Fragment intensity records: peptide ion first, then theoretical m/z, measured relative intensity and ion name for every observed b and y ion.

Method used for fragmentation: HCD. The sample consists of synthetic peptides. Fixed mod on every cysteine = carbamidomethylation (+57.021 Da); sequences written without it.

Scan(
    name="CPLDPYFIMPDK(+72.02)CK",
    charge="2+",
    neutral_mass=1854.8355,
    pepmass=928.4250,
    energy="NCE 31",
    mass_to_charge=[147.113,371.175,746.318,799.883,850.380,963.464,1110.532,1273.596,1349.590],
    y=[1.00,0.14,0.19,0.20,0.29,0.23,0.13,0.12,0.03],
    annotation=["y1","b3","b6","y12^2","y6","y7","y8","y9","b11"]
)

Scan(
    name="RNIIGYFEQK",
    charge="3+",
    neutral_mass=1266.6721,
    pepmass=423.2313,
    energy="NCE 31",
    mass_to_charge=[138.089,147.113,192.621,249.163,271.151,275.171,359.206,384.235,404.214,497.319,551.282,554.341,714.346,717.404,771.367,864.473],
    y=[0.01,0.23,0.01,0.06,0.38,0.18,0.01,1.00,0.11,0.08,0.23,0.27,0.15,0.12,0.63,0.01],
    annotation=["y2^2","y1","b3^2","b4^2","b2","y2","b6^2","b3","y3","b4","y4","b5","y5","b6","y6","b7"]
)

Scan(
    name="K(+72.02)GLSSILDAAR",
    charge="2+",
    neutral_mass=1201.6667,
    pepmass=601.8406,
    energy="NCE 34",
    mass_to_charge=[175.119,246.156,258.145,317.193,371.229,432.220,458.261,479.266,545.304,658.377,658.388,745.420,832.452,886.488,945.536,1002.558],
    y=[0.17,0.04,0.57,0.32,0.58,0.16,0.06,0.01,0.30,0.20,0.20,0.51,1.00,0.01,0.45,0.69],
    annotation=["y1","y2","b2","y3","b3","y4","b4","b9^2","y5","b6","y6","y7","y8","b8","y9","y10"]
)

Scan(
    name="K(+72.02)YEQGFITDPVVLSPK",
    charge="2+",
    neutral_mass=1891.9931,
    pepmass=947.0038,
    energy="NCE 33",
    mass_to_charge=[147.113,244.166,331.198,364.187,444.282,493.229,543.350,678.309,739.471,854.498,938.462,955.546,1068.630,1215.698,1272.720,1400.778],
    y=[0.42,0.62,0.66,0.93,0.29,0.79,0.24,0.10,1.00,0.12,0.10,0.47,0.42,0.18,0.34,0.07],
    annotation=["y1","y2","y3","b2","y4","b3","y5","b5","y7","y8","b7","y9","y10","y11","y12","y13"]
)

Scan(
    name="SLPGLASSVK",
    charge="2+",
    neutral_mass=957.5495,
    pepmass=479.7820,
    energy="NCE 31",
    mass_to_charge=[147.113,201.123,246.181,331.198,333.213,355.198,379.724,420.245,436.266,491.282,604.366,626.351,661.388,758.441],
    y=[0.15,0.14,0.02,0.01,0.02,0.02,1.00,0.06,0.01,0.08,0.07,0.01,0.19,0.36],
    annotation=["y1","b2","y2","y7^2","y3","b4","y8^2","y4","y9^2","y5","y6","b7","y7","y8"]
)

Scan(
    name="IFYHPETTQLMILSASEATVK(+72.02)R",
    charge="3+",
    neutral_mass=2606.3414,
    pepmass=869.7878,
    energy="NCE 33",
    mass_to_charge=[175.119,559.269,575.351,615.811,646.388,775.431,862.463,933.500,1020.532,1117.531,1133.616,1230.615,1361.656],
    y=[0.51,0.17,0.20,0.27,0.34,0.32,0.74,0.33,1.00,0.41,0.46,0.48,0.28],
    annotation=["y1","b9^2","y4","b10^2","y5","y6","y7","y8","y9","b9","y10","b10","b11"]
)